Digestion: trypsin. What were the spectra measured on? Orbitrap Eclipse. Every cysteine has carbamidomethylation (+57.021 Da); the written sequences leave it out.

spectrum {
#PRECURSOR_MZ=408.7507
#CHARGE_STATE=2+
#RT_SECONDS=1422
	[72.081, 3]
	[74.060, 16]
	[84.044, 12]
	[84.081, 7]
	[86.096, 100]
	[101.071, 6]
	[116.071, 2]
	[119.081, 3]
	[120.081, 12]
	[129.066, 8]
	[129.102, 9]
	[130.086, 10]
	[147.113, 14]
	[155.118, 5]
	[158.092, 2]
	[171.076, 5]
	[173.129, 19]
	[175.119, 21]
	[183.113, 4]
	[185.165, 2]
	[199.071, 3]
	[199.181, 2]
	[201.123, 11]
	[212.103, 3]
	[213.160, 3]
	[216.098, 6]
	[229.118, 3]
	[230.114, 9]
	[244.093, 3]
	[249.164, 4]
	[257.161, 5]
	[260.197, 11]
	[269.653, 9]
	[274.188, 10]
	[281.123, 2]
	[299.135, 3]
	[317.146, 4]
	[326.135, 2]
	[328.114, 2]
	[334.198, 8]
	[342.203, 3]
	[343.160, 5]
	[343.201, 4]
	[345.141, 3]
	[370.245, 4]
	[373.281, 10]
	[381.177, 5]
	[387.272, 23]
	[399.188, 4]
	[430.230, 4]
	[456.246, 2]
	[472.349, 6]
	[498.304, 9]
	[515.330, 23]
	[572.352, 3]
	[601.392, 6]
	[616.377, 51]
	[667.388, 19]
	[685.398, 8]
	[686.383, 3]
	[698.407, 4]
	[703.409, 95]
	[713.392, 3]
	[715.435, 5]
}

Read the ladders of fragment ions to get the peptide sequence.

With m/z 408.7507 and charge 2+, the precursor has a neutral mass of 815.487 Da.

Reading the y ions from the C-terminus, with water plus a proton (19.018) as the start:
y1 175.119: +156.101 = R
y3 387.272: +212.153 = a gap (could be L/I + V, in either order)
y4 515.330: +128.058 = Q
y5 616.377: +101.047 = T
y6 703.409: +87.032 = S
Mass difference, last y ion to MH+: 113.09 = L/I

b series, N-terminal residue first, counted from a proton (1.007):
b2 201.123: +200.116 = a gap (could be L/I + S, or T + V, in either order)
b4 430.230: +229.107 = a gap (could be Q + T, in either order)
End of the b ladder to MH+ - H2O: 368.25 = an open gap

That gives LSTQ(212.153 Da)R; these steps do not settle the rest. L = Leu or Ile.

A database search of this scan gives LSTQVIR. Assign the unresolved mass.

212.153: VI, 212.152 by calculation
Calculated mass 815.487 Da; observed 815.487 Da.

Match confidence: 0.95
Fragment annotation: 86.10: imm. L/I, 703.41: y6, 616.38: y5, 387.27: y3, 515.33: y4, 175.12: y1, 173.13: a2, 74.06: imm. T, 84.04: imm. Q-NH3, 201.12: b2, 498.30: y4-NH3, 230.11: int(TQ), 685.40: y6-H2O, 101.07: imm. Q, 343.20: y6-H2O++, 183.11: b2-H2O, 370.25: y3-NH3, 430.23: b4, 317.15: int(STQ), 299.14: int(STQ-H2O), 213.16: int(VI), 686.38: y6-NH3, 212.10: int(TQ-H2O), 72.08: imm. V, 185.17: int(VI-CO), 158.09: y1-NH3
Likely co-fragmented peptide: TNEVLLK/2 at m/z 408.74, with 147.11: y1, 216.10: b2, 260.20: y2, 345.14: b3, 373.28: y3, 472.35: y4, 601.39: y5, 715.44: y6